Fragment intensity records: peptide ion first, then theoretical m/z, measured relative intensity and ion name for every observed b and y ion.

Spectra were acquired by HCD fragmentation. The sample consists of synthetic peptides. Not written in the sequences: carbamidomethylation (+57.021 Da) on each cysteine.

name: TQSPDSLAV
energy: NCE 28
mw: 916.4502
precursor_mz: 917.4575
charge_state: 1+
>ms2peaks
(189.123,2%) y2
(230.114,21%) b2
(317.146,26%) b3
(389.239,2%) y4
(529.225,8%) b5
(601.319,100%) y6
(616.257,13%) b6
(688.351,51%) y7
(729.341,39%) b7
(800.378,32%) b8

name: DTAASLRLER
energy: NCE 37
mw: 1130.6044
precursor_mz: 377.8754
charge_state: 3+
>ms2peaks
(175.119,100%) y1
(217.082,15%) b2
(287.177,4%) y4 2+
(304.162,9%) y2
(343.719,10%) y5 2+
(387.235,35%) y6 2+
(417.246,32%) y3
(422.754,88%) y7 2+
(458.272,98%) y8 2+
(508.796,4%) y9 2+

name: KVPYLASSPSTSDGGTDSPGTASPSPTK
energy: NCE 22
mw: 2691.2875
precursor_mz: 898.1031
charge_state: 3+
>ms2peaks
(147.113,3%) y1
(228.171,23%) b2
(248.160,1%) y2
(325.223,1%) b3
(345.213,22%) y3
(432.245,4%) y4
(471.748,62%) y10 2+
(488.287,8%) b4
(515.264,22%) y11 2+
(529.298,42%) y5
(566.306,2%) b11 2+
(601.371,14%) b5
(609.822,2%) b12 2+
(616.330,40%) y6
(623.302,4%) y13 2+
(651.812,5%) y14 2+
(667.335,6%) b13 2+
(672.408,15%) b6
(680.323,9%) y15 2+
(687.367,18%) y7
(695.846,6%) b14 2+
(724.357,10%) b15 2+
(737.836,2%) y16 2+
(759.440,13%) b7
(774.881,13%) b16 2+
(781.352,4%) y17 2+
(788.415,8%) y8
(831.876,1%) y18 2+
(832.394,21%) b17 2+
(845.436,17%) y9
(846.472,29%) b8
(875.910,32%) b18 2+
(923.919,12%) y20 2+
(924.437,25%) b19 2+
(942.489,100%) y10
(952.947,2%) b20 2+
(967.435,5%) y21 2+
(1003.471,3%) b21 2+
(1010.951,3%) y22 2+
(1029.521,31%) y11
(1038.990,3%) b22 2+
(1046.469,3%) y23 2+
(1082.506,4%) b23 2+
(1131.604,5%) b11
(1144.548,29%) y12
(1218.636,5%) b12
(1233.069,2%) y26 2+
(1245.596,8%) y13
(1302.617,5%) y14
(1333.663,7%) b13
(1359.639,6%) y15
(1390.685,3%) b14
(1447.706,4%) b15
(1474.666,3%) y16
(1663.781,2%) b17
(1750.813,4%) b18

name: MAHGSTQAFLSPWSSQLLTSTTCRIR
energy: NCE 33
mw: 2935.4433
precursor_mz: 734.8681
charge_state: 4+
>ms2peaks
(175.119,10%) y1
(340.144,6%) b3
(357.155,4%) b7 2+
(392.674,8%) b8 2+
(466.208,7%) b9 2+
(554.301,4%) y9 2+
(566.266,3%) b11 2+
(585.245,4%) b6
(602.649,24%) y15 3+
(631.660,2%) y16 3+
(674.872,7%) y11 2+
(705.382,3%) y5
(713.304,10%) b7
(718.388,12%) y12 2+
(761.904,37%) y13 2+
(784.341,38%) b8
(854.944,28%) y14 2+
(893.462,4%) y7
(903.470,100%) y15 2+
(931.409,25%) b9
(946.986,51%) y16 2+
(1003.528,16%) y17 2+
(1044.493,4%) b10
(1077.062,4%) y18 2+

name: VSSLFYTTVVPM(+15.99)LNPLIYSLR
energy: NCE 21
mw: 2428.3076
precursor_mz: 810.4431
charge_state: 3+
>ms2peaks
(387.224,7%) b4
(431.263,30%) y7 2+
(488.285,13%) y8 2+
(538.298,25%) y4
(651.382,11%) y5
(666.871,88%) y11 2+
(716.405,7%) y12 2+
(764.466,7%) y6
(861.519,100%) y7
(975.562,20%) y8
(998.519,8%) b9
(1088.646,9%) y9
(1097.588,21%) b10
(1332.734,13%) y11

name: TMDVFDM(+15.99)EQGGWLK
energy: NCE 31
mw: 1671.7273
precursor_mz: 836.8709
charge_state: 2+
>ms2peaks
(147.113,14%) y1
(233.095,29%) b2
(260.197,14%) y2
(348.122,100%) b3
(446.276,7%) y3
(447.191,9%) b4
(503.298,9%) y4
(560.319,21%) y5
(688.378,12%) y6
(817.420,13%) y7
(1079.483,35%) y9
(1226.551,44%) y10
(1325.620,7%) y11
(1440.646,15%) y12

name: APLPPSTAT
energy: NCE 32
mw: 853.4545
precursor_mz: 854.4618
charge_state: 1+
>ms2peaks
(169.097,3%) b2
(191.103,1%) y2
(282.181,2%) b3
(379.182,1%) y4
(379.234,6%) b4
(476.235,6%) y5
(563.319,1%) b6
(573.288,100%) y6
(664.366,3%) b7
(686.372,2%) y7
(735.404,3%) b8
(783.425,1%) y8

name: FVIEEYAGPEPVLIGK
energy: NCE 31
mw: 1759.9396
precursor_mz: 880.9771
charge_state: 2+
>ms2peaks
(147.113,7%) y1
(204.134,66%) y2
(247.144,100%) b2
(317.218,30%) y3
(360.228,22%) b3
(430.302,34%) y4
(455.274,1%) y9 2+
(489.271,17%) b4
(529.371,2%) y5
(618.313,16%) b5
(626.424,53%) y6
(755.466,1%) y7
(781.377,5%) b6
(852.519,32%) y8
(909.540,72%) y9
(980.578,42%) y10
(1135.531,2%) b10
(1143.641,25%) y11
(1272.683,12%) y12
(1331.652,1%) b12
(1401.726,13%) y13
(1514.810,6%) y14

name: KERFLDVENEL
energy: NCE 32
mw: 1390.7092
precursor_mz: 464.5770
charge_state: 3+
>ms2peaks
(132.102,100%) y1
(258.145,3%) b2
(395.216,57%) b6 2+
(444.751,84%) b7 2+
(509.272,51%) b8 2+
(561.314,5%) b4
(566.293,71%) b9 2+
(630.815,21%) b10 2+
(674.398,15%) b5
(789.425,71%) b6
(888.494,28%) b7
(1017.536,44%) b8
(1131.579,16%) b9

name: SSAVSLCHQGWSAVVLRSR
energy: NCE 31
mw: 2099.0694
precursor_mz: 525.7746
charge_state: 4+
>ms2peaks
(175.071,17%) b2
(175.119,5%) y1
(246.108,12%) b3
(262.151,2%) y2
(345.177,3%) b4
(444.275,2%) y8 2+
(465.925,9%) y12 3+
(519.269,23%) y13 3+
(537.314,2%) y9 2+
(556.963,17%) y14 3+
(565.825,18%) y10 2+
(585.974,100%) y15 3+
(613.649,4%) b17 3+
(618.997,46%) y16 3+
(629.854,20%) y11 2+
(642.676,57%) y17 3+
(671.686,7%) y18 3+
(698.384,24%) y12 2+
(778.399,23%) y13 2+
(834.941,4%) y14 2+
(878.457,14%) y15 2+

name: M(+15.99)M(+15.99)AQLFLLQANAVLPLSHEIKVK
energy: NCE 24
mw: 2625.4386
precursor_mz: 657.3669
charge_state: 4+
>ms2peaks
(147.113,3%) y1
(246.181,4%) y2
(295.078,3%) b2
(366.115,2%) b3
(374.276,3%) y3
(487.360,2%) y4
(494.174,5%) b4
(525.819,21%) y9 2+
(549.658,13%) y15 3+
(582.361,26%) y10 2+
(587.352,16%) y16 3+
(607.258,28%) b5
(625.047,3%) y17 3+
(631.895,40%) y11 2+
(667.414,24%) y12 2+
(724.435,82%) y13 2+
(754.326,50%) b6
(759.954,100%) y14 2+
(823.983,76%) y15 2+
(867.410,80%) b7
(880.525,34%) y16 2+
(937.067,10%) y17 2+
(980.494,14%) b8
(1050.631,22%) y9
(1163.715,6%) y10

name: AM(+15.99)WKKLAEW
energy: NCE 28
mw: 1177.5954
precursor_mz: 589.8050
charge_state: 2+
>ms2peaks
(205.097,100%) y1
(219.080,66%) b2
(334.140,15%) y2
(405.159,14%) b3
(423.239,6%) b7 2+
(480.769,38%) y7 2+
(487.760,77%) b8 2+
(518.261,7%) y4
(554.286,41%) y8 2+
(646.356,40%) y5
(661.349,12%) b5
(774.433,66%) b6
(774.451,66%) y6
(845.470,39%) b7
(960.530,97%) y7
(974.513,49%) b8

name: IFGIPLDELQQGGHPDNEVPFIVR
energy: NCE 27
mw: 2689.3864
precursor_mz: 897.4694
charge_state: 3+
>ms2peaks
(175.119,1%) y1
(261.160,13%) b2
(274.187,1%) y2
(318.181,41%) b3
(387.271,1%) y3
(431.265,7%) b4
(528.318,1%) b5
(593.317,1%) y10 2+
(631.393,5%) y5
(641.402,1%) b6
(718.868,1%) y13 2+
(730.461,1%) y6
(782.897,1%) y14 2+
(846.926,2%) y15 2+
(903.468,3%) y16 2+
(967.990,4%) y17 2+
(973.547,2%) y8
(1025.503,5%) y18 2+
(1082.045,3%) y19 2+
(1088.573,1%) y9
(1130.572,100%) y20 2+
(1185.626,8%) y10
(1187.114,1%) y21 2+
(1215.624,8%) y22 2+
(1289.158,1%) y23 2+
(1322.685,1%) y11
(1379.707,1%) y12
(1436.728,1%) y13
(1564.787,1%) y14
(1602.828,1%) b15
(1692.845,1%) y15

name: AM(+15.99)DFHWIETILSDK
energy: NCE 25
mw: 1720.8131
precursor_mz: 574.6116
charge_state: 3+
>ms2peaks
(147.113,4%) y1
(219.080,13%) b2
(231.632,1%) y4 2+
(262.140,4%) y2
(288.174,3%) y5 2+
(309.621,3%) b5 2+
(334.107,6%) b3
(338.697,4%) y6 2+
(349.172,16%) y3
(402.660,18%) b6 2+
(403.219,2%) y7 2+
(459.202,8%) b7 2+
(459.761,1%) y8 2+
(462.256,34%) y4
(481.175,1%) b4
(523.724,15%) b8 2+
(552.800,4%) y9 2+
(574.247,12%) b9 2+
(575.340,19%) y5
(618.234,13%) b5
(621.330,14%) y10 2+
(630.790,3%) b10 2+
(676.388,34%) y6
(694.864,15%) y11 2+
(730.848,1%) b12 2+
(752.378,100%) y12 2+
(804.313,9%) b6
(805.430,41%) y7
(825.895,26%) y13 2+
(917.397,7%) b7
(918.514,13%) y8
(1046.440,6%) b8
(1104.594,7%) y9
(1147.488,6%) b9
(1241.652,1%) y10
(1260.572,1%) b10